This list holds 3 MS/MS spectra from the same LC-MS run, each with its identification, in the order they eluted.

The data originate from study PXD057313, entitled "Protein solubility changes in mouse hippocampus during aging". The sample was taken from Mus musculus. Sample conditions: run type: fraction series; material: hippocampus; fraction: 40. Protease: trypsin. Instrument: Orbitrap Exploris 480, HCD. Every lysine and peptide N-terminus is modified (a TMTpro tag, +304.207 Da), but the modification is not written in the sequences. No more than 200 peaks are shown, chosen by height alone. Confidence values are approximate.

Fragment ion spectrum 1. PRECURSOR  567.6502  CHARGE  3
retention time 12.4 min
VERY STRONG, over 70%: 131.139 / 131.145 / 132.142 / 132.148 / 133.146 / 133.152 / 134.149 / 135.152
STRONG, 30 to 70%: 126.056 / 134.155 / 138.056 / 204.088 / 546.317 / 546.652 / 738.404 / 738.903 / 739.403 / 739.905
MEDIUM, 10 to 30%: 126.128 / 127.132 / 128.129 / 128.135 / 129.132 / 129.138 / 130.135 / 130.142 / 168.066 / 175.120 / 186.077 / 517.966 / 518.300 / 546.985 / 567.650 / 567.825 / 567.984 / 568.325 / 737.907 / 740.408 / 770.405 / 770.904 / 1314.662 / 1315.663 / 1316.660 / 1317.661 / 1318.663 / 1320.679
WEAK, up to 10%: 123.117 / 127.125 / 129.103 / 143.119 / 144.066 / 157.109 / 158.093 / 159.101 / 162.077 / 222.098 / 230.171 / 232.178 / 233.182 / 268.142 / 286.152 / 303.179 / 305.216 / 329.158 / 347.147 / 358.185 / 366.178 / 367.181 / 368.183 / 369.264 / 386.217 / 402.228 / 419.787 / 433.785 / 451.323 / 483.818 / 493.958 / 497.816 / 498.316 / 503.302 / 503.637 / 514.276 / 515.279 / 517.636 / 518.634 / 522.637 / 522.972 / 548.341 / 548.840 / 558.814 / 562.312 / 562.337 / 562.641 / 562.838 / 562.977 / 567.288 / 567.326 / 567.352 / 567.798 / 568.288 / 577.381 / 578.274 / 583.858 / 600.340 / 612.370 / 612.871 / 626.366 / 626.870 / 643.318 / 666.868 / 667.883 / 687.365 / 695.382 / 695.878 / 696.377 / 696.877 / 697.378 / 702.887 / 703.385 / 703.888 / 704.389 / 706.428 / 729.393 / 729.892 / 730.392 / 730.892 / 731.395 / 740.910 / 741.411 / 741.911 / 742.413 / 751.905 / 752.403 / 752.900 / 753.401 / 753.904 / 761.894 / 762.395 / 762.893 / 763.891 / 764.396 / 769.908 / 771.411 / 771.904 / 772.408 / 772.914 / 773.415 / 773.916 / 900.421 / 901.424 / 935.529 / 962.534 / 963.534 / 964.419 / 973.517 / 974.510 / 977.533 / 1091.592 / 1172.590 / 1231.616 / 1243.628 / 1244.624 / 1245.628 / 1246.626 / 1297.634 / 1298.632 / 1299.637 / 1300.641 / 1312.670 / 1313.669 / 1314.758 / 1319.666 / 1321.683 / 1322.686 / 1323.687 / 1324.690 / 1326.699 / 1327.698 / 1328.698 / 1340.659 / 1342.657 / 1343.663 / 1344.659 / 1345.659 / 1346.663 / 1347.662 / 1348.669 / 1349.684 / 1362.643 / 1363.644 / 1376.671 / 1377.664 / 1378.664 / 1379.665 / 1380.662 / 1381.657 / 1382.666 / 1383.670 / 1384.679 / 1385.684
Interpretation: KEQEQM(ox)QR, very likely, 90%
Modifications: oxidation on M6 | Elemental formula: C58[13C]14H123N17[15N]4O23S | Precursor error: +6.8 ppm | Intensity explained: 50%
Peak annotations:
126.128	reporter
127.125	reporter
127.132	reporter
128.129	reporter
128.135	reporter
129.132	reporter
129.138	reporter
130.135	reporter
130.142	reporter
131.139	reporter
131.145	reporter
132.142	reporter
132.148	reporter
133.146	reporter
133.152	reporter
134.149	reporter
134.155	reporter
135.152	reporter
157.109	y1-H2O
158.093	y1-NH3
175.120	y1
286.152	y2-NH3
303.179	y2
305.216	cleaved tag
369.264	b1(2+)
386.217	y3-CH4SO
433.785	b2(2+)
497.816	b3(2+)
498.316	b3(2+) isotope
514.276	y4-CH4SO
515.279	y4-CH4SO isotope
546.317	precursor-CH4SO(3+)
546.652	precursor-CH4SO(3+) isotope
546.985	precursor-CH4SO(3+) 2nd isotope
562.337	b4(2+)
562.838	b4(2+) isotope
567.650	precursor(3+)
567.984	precursor(3+) isotope
578.274	y4
626.366	b5(2+)
626.870	b5(2+) isotope
643.318	y5-CH4SO
900.421	y7-CH4SO
901.424	y7-CH4SO isotope
964.419	y7

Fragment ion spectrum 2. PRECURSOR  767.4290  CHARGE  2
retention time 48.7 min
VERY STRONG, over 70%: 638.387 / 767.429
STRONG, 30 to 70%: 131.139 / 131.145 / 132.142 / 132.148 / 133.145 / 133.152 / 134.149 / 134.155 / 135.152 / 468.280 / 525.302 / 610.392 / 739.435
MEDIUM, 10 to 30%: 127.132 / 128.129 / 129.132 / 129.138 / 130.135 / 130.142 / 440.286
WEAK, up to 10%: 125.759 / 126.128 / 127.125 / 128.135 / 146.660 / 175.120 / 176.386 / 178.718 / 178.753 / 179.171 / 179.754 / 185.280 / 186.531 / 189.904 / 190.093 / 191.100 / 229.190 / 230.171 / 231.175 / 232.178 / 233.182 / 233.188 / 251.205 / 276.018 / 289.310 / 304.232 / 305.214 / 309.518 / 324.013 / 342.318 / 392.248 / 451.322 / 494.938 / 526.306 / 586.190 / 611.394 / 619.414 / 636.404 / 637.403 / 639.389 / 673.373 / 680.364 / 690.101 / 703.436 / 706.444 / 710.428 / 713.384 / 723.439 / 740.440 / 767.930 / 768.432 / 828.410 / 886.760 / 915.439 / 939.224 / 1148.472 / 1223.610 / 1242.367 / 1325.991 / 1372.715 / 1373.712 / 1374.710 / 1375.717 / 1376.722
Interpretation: SSYADSPAK, very likely, 90%
Modifications: only the fixed ones | Elemental formula: C55[13C]14H110N12[15N]4O22 | Precursor error: +6.7 ppm | Intensity explained: 65%
Peak annotations:
126.128	reporter
127.125	reporter
127.132	reporter
128.129	reporter
128.135	reporter
129.132	reporter
129.138	reporter
130.135	reporter
130.142	reporter
131.139	reporter
131.145	reporter
132.142	reporter
132.148	reporter
133.145	reporter
133.152	reporter
134.149	reporter
134.155	reporter
135.152	reporter
305.214	cleaved tag
392.248	b1
451.322	y1
619.414	y3
706.444	y4
713.384	b4
767.429	precursor(2+)
767.930	precursor(2+) isotope
768.432	precursor(2+) 2nd isotope
828.410	b5
915.439	b6

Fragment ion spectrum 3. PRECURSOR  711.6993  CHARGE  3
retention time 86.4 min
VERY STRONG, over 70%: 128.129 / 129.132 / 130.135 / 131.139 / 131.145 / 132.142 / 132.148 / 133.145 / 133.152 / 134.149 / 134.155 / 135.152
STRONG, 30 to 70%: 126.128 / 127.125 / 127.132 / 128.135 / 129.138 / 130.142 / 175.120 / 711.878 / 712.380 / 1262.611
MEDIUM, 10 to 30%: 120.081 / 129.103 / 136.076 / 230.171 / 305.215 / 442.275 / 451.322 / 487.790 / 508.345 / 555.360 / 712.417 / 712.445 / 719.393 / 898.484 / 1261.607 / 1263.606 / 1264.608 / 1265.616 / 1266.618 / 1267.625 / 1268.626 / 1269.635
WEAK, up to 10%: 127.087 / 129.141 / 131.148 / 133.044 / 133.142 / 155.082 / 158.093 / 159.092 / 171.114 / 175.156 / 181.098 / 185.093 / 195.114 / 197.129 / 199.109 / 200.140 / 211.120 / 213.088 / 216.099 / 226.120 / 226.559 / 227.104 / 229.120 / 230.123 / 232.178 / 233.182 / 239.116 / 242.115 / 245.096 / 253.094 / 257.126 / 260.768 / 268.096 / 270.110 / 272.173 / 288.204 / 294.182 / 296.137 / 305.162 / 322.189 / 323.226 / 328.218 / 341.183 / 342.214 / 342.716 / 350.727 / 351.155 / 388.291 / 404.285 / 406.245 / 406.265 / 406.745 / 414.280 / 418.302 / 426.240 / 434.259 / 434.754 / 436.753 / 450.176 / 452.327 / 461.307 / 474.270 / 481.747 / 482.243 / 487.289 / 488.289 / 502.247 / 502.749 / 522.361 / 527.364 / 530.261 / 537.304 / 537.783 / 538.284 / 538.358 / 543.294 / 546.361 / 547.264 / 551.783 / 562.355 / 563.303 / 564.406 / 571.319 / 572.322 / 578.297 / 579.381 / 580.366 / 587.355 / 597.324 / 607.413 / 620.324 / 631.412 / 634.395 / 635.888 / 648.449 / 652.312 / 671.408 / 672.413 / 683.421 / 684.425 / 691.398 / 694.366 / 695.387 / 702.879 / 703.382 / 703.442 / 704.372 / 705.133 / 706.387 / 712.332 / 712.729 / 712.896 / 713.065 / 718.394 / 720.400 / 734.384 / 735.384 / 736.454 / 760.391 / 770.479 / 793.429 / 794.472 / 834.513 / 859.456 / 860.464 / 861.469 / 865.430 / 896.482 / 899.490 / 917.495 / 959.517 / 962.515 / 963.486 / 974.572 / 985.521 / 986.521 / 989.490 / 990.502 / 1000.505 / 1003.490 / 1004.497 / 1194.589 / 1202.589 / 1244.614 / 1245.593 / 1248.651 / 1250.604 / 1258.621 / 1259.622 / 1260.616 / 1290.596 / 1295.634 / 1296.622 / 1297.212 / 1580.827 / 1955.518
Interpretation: HLQQGSESPM(ox)MIGELR, very likely, 85%; or HLQQGSESPMM(ox)IGELR, long shot, 15%
Same sequence; the site is what is uncertain.
Modifications: oxidation on M10 | Elemental formula: C83[13C]7H150N24[15N]2O29S2 | Precursor error: +3.8 ppm | Intensity explained: 64%
Peak annotations (top candidate):
126.128	reporter
127.125	reporter
127.132	reporter
128.129	reporter
128.135	reporter
129.132	reporter
129.138	reporter
129.141	reporter
130.135	reporter
130.142	reporter
131.139	reporter
131.145	reporter
131.148	reporter
132.142	reporter
132.148	reporter
133.142	reporter
133.145	reporter
133.152	reporter
134.149	reporter
134.155	reporter
135.152	reporter
158.093	y1-NH3
175.120	y1
288.204	y2
294.182	y5(2+)
305.215	cleaved tag
342.214	b3(2+)
342.716	b3(2+) isotope
406.245	b4(2+)
406.745	b4(2+) isotope
414.280	a1
426.240	b5-NH3(2+)
434.754	b5(2+)
442.275	b1
474.270	y4
481.747	y8(2+)
527.364	a2
555.360	b2
587.355	y5
683.421	b3
684.425	b3 isotope
718.394	y6
865.430	y7
898.484	y8-CH4SO
899.490	y8-CH4SO isotope
985.521	y9-CH4SO
986.521	y9-CH4SO isotope
1258.621	y12-CH4SO
1259.622	y12-CH4SO isotope